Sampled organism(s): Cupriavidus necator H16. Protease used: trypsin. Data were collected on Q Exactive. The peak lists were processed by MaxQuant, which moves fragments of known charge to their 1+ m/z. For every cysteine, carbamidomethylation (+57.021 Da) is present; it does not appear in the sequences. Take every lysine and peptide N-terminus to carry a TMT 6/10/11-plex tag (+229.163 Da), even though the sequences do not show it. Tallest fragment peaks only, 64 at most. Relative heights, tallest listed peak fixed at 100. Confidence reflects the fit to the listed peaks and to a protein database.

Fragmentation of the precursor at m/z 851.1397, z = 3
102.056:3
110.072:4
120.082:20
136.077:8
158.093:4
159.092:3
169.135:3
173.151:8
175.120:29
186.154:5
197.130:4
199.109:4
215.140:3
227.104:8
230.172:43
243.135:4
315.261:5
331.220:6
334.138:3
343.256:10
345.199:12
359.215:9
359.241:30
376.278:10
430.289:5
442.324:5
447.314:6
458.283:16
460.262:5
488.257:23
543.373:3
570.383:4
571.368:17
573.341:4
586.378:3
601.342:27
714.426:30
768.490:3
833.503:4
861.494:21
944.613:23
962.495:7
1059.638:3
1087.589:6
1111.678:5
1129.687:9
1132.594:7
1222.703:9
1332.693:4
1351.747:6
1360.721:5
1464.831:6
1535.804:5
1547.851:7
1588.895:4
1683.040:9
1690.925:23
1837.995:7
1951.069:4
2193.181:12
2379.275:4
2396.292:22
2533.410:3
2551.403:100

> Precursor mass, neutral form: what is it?
Applying (m/z − 1.00728) × 3 yields 2550.397 Da.

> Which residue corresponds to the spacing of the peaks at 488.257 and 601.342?
The two peaks differ by 113.085; this matches leucine or isoleucine (L/I), residue mass 113.084.

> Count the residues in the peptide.
The peptide has 17 residues.

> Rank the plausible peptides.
{"EQ[Deamidated]IIFPEIEYDKIDALR": 0.99}

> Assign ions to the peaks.
175.120 y1, 359.241 y3, 944.613 y6, 1059.638 y7, 1222.703 y8, 1351.747 y9, 1464.831 y10, 1690.925 y12, 1837.995 y13, 1951.069 y14, 359.215 b1, 488.257 b2, 601.342 b3, 714.426 b4, 861.494 b5, 1087.589 b7, 2193.181 b14, 158.093 y1-NH3, 331.220 a1, 460.262 a2, 573.341 a3, 833.503 a5, 2551.403 precursor, 199.109 int(PE-CO), 215.140 int(Q[Deamidated]I-CO), 227.104 int(PE), 243.135 int(Q[Deamidated]I), 586.378 int(DKI), 102.056 imm(E), 120.082 imm(F), 136.077 imm(Y), 230.172 whole tag

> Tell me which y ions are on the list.
y1, y3, y6, y7, y8, y9, y10, y12, y13 and y14.

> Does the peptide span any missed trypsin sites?
Uncut after K12; total 1.

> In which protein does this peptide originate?
Large ribosomal subunit protein uL5 (rplE, Q0K631), residues 135 to 151.

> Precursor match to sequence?
Theory gives m/z 851.1402; the error is then -0.6 ppm.